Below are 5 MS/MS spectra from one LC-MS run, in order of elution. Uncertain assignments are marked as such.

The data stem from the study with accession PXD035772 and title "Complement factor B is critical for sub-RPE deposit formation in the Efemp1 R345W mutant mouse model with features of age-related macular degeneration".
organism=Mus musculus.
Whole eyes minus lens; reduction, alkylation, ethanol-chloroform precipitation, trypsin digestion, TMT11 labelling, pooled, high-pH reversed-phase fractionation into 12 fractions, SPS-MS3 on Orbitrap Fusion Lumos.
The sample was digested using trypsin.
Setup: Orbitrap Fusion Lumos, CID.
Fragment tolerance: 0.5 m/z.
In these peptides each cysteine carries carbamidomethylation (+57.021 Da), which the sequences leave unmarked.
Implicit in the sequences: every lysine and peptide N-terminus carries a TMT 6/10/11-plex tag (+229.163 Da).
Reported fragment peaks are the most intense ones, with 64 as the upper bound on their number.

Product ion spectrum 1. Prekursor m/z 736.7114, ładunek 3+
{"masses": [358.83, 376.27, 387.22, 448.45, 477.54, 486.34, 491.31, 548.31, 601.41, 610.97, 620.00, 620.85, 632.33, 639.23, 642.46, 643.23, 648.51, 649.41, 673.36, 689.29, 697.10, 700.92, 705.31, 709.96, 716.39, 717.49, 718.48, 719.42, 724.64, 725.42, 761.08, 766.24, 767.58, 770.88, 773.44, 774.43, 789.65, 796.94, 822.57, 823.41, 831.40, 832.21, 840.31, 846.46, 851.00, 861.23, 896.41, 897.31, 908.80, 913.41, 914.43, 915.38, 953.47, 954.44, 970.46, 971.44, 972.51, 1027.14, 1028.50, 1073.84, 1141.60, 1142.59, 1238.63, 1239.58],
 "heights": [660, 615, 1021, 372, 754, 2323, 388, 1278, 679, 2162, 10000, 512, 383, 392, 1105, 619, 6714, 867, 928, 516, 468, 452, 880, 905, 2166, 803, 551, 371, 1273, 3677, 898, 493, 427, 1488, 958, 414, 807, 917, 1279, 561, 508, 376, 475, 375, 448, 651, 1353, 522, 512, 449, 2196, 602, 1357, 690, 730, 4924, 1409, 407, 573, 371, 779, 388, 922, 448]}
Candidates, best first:
#1 NGETGPQGPP[Oxidation]GPTGPAGDK (high, 90%)
Peak labels:
376.27,y1 +K
491.31,y2 +D
548.31,y3 +G
716.39,y5 +PA
358.83,y5++
773.44,y6 +G
387.22,y6++
971.44,y8 +PT
486.34,y8++
1028.50,y9 +G
1141.60,y10 +P[Oxidation]
1238.63,y11 +P
620.00,y11++
648.51,y12++ +G
761.08,y14++ +PQ
789.65,y15++ +G
913.41,b7
970.46,b8 +G
601.41,y4-H2O
896.41,b7-NH3
953.47,b8-NH3 or y8-H2O
717.49,y5 isotope
774.43,y6 isotope
897.31,b7-NH3 isotope
972.51,y8 isotope
1142.59,y10 isotope
1239.58,y11 isotope

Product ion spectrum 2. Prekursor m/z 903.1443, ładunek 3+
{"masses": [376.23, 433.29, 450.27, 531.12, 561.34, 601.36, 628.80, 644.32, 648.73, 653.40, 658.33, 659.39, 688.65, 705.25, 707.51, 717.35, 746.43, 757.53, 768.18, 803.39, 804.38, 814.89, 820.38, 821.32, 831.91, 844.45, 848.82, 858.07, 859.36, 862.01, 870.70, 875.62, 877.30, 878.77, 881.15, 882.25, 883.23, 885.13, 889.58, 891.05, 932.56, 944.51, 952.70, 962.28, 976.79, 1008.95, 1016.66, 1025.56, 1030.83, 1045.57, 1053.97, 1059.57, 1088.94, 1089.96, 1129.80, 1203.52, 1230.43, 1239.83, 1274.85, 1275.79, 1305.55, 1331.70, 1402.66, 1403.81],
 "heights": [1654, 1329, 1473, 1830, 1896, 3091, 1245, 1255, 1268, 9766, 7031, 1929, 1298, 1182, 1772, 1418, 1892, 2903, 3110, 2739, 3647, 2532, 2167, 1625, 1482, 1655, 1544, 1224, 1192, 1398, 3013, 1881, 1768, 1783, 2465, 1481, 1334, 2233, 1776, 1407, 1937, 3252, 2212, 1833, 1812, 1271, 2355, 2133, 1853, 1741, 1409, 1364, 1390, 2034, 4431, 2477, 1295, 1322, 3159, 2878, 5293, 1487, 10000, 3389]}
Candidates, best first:
#1 GYP[Oxidation]GSIGPTGAAGAP[Oxidation]GPHGSVGPAGK (moderate, 70%)
Peak labels:
376.23,y1 +K
433.29,y2 +G
601.36,y4 +PA
658.33,y5 +G
757.53,y6 +V
844.45,y7 +S
1305.55,y12
653.40,y12++
717.35,y14++ +GA
944.51,y20++
1129.80,y24++
450.27,b2 +GY
820.38,b6
877.30,b7 +G
1203.52,b11
1331.70,b13 +AG
1402.66,b14 +A
932.56,b19++
1025.56,b21++ +SV
1053.97,b22++ +G
859.36,b7-H2O
1016.66,b21-H2O++
659.39,y5 isotope
1403.81,b14 isotope

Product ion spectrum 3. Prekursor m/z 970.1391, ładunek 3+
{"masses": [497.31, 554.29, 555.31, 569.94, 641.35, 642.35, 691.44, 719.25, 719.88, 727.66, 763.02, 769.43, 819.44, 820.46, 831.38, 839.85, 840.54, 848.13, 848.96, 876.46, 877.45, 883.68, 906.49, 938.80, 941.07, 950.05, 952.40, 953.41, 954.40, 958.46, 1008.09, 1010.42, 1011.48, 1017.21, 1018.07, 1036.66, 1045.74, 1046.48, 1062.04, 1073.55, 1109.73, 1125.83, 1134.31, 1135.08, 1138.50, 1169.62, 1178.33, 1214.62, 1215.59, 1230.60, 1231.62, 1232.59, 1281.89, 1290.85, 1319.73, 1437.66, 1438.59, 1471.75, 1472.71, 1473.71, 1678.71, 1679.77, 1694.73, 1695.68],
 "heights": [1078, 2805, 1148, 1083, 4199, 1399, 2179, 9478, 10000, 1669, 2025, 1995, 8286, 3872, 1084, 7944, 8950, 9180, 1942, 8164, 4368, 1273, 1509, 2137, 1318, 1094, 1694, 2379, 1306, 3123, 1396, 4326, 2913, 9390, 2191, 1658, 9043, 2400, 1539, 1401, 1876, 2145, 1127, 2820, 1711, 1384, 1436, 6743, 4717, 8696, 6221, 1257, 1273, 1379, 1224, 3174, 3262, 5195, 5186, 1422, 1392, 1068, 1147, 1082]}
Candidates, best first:
#1 GFSGLQGPP[Oxidation]GSPGSP[Oxidation]GEQGPSGASGPAGPR (very low, 25%)
#2 GFSGLQGPPGSP[Oxidation]GSP[Oxidation]GEQGPSGASGPAGPR (very low, 10%)
Peak labels, taking the likeliest candidate:
497.31,y5
554.29,y6 +G
641.35,y7 +S
769.43,y9 +GA
953.41,y11 +PS
1010.42,y12 +G
1138.50,y13 +Q
569.94,y13++
1437.66,y16 +P[Oxidation]GE
719.25,y16++
763.02,y17++ +S
1678.71,y19 +PG
839.85,y19++
883.68,y20++ +S
1017.21,y23++ +PP[Oxidation]G
1045.74,y24++ +G
1109.73,y25++ +Q
691.44,b5
819.44,b6 +Q
876.46,b7 +G
1230.60,b11
1471.75,b14 +PGS
950.05,b18++
1178.33,b24++
1290.85,b27++ +GPA
1008.09,y23-H2O++
1036.66,y24-H2O++
941.07,b18-H2O++
555.31,y6 isotope
642.35,y7 isotope
820.46,b6 isotope
877.45,b7 isotope
954.40,y11 isotope
1011.48,y12 isotope
1231.62,b11 isotope
1438.59,y16 isotope
1472.71,b14 isotope
1679.77,y19 isotope

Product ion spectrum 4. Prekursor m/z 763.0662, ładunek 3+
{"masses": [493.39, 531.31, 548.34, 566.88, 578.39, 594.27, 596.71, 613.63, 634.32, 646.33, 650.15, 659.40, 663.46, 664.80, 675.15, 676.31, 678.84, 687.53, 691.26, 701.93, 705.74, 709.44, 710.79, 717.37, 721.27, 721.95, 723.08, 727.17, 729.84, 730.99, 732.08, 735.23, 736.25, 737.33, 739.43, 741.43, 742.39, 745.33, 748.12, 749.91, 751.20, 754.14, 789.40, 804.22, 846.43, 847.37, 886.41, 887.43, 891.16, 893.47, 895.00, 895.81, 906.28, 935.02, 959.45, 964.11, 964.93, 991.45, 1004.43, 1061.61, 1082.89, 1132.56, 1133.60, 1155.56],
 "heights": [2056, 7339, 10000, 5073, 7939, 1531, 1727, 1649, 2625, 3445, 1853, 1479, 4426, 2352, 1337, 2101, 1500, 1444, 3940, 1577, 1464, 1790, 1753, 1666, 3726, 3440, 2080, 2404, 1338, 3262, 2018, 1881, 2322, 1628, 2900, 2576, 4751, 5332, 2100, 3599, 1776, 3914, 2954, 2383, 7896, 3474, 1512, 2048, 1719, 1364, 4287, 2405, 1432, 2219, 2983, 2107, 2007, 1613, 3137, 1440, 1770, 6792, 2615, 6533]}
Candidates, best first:
#1 M[Oxidation]DQAITVGAPVIGLNDSGGAR (high, 90%)
Peak labels:
676.31,y7
789.40,y8 +L
846.43,y9 +G
959.45,y10 +I
1155.56,y12 +PV
578.39,y12++
742.39,y16++
691.26,b4
1004.43,b7 +ITV
1061.61,b8 +G
1132.56,b9 +A
664.80,b11++ +PV
721.27,b12++ +I
749.91,b13++ +G
887.43,b6-H2O
847.37,y9 isotope
1133.60,b9 isotope

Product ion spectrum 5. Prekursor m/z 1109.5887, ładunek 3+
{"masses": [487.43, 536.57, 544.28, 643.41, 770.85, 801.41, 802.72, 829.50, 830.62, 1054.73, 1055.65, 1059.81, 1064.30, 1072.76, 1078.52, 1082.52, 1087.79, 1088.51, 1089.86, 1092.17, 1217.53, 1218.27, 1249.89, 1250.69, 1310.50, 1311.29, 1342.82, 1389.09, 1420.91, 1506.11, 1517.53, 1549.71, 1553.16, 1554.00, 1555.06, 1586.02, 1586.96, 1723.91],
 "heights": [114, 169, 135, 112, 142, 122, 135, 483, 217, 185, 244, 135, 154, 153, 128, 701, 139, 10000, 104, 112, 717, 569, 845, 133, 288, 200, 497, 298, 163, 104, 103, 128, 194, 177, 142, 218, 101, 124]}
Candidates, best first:
#1 SGLGVGEPGPLGGSAAGESQM[Oxidation]GLPPPPAALRPR at M+1 (moderate, 70%)
Peak labels:
829.50,b7
1586.02,y15-H2O
830.62,b7 isotope
1586.96,y15-H2O isotope